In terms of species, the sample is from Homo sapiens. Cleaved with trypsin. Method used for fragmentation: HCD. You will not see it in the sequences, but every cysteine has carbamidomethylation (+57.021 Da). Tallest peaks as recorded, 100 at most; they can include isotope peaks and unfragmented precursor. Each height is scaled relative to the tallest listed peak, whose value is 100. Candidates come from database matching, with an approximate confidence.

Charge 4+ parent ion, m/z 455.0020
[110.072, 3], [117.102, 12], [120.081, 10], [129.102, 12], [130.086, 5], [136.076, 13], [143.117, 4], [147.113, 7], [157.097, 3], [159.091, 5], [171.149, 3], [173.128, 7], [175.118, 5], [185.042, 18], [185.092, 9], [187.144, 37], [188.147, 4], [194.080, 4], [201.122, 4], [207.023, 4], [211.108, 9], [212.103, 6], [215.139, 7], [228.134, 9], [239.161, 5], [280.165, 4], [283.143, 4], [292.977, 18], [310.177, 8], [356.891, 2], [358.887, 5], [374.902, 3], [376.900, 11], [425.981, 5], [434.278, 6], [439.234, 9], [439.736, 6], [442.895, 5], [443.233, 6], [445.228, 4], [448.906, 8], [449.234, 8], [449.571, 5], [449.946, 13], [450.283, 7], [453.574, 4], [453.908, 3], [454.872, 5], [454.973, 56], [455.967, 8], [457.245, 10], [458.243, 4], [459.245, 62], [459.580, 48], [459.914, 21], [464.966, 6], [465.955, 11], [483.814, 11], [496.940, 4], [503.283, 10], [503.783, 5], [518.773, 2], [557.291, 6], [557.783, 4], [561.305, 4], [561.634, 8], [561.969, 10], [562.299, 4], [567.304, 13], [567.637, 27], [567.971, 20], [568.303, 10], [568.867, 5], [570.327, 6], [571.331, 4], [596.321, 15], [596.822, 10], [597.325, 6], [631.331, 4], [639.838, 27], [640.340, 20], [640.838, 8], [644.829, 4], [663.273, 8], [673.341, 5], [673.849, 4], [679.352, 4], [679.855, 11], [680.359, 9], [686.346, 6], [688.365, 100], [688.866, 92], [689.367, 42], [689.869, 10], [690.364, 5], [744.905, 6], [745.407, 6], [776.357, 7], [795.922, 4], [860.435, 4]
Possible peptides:
- VQTLPSWKSSFRQPR [0.99]
Formula: C82H129N25O22; Monoisotopic mass: 1815.9744 Da; Precursor error: +2.5 ppm; Protein match: Rho GTPase-activating protein 22 (ARHGAP22, Q7Z5H3); Species: Homo sapiens; Measured neutral mass: 1815.979 Da; Stretches of unproven order: V1-Q2, S9-F11, R12-P14
Marked peaks:
y(11) 2+	688.365
y(11) 2+ iso1	688.866
y(11) 3+	459.245
y(11) 3+ iso1	459.580
y(11) 2+ iso2	689.367
y(10) 2+	639.838
y(11) 3+ iso2	459.914
y(10) 2+ iso1	640.340
y(9) 2+	596.321
y(11)-NH3 2+	679.855
immonium F	120.081
y(9) 2+ iso1	596.822
y(8) 2+	503.283
y(11) 2+ iso3	689.869
b(2)-NH3	211.108
y(7) 2+	439.234
b(2)	228.134
y(11)-NH3 2+ iso1	680.359
y(10) 2+ iso2	640.838
y(12) 2+	744.905
y(7) 2+ iso1	439.736
y(12) 2+ iso1	745.407
y(9) 2+ iso2	597.325
y(1)	175.118
immonium W	159.091
y(8) 2+ iso1	503.783
b(11) 2+	631.331
y(11)-H2O 2+	679.352
y(7)-NH3	860.435
y(12) 3+	496.940